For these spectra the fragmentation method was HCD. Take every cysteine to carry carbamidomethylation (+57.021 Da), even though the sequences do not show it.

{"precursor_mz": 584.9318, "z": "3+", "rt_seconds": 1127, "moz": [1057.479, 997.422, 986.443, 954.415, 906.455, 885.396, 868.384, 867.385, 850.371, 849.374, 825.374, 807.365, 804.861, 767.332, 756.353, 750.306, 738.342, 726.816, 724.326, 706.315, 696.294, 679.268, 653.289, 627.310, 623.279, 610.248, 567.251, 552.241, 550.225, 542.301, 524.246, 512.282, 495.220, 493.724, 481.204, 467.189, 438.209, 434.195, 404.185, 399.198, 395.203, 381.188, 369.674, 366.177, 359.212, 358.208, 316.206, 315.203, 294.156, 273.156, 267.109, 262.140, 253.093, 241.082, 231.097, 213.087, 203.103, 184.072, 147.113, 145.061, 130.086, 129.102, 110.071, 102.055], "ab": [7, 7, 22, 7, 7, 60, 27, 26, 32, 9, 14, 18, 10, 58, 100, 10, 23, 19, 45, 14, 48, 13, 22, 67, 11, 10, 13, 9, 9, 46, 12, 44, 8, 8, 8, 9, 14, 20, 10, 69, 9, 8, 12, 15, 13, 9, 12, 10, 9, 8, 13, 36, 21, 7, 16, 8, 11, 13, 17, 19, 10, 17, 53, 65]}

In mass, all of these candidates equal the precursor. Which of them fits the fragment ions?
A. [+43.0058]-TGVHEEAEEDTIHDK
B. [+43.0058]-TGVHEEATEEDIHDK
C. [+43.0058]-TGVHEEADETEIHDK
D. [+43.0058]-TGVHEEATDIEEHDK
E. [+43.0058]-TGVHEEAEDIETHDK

B, which is [+43.0058]-TGVHEEATEEDIHDK. How many b and y ions match? 14 for A, 19 for B, 14 for C, 15 for D and 13 for E.

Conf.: 0.99
Fragment ions:
y1 147.113
y2 262.140
y3 399.198
y4 512.282
y5 627.310
y6 756.353
y7 885.396
y8 986.443
y8 2+ 493.724
y9 1057.479
y12 2+ 726.816
y14 2+ 804.861
b1 145.061
b4 438.209
b5 567.251
b6 696.294
b7 767.332
b8 868.384
b9 997.422
y1-H2O 129.102
y1-NH3 130.086
y3-H2O 381.188
y6-H2O 738.342
y6-H2O 2+ 369.674
y7-H2O 867.385
y7-H2O 2+ 434.195
b2-H2O 184.072
b8-H2O 850.371
a3 273.156
TE-CO internal 203.103
TE-H2O internal 213.087
TE internal 231.097
HD internal 253.093
HE internal 267.109
GVH internal 294.156
VHE internal 366.177
HEEA internal 467.189
DIHD internal 481.204
VHEE internal 495.220
imm. E 102.055
imm. H 110.071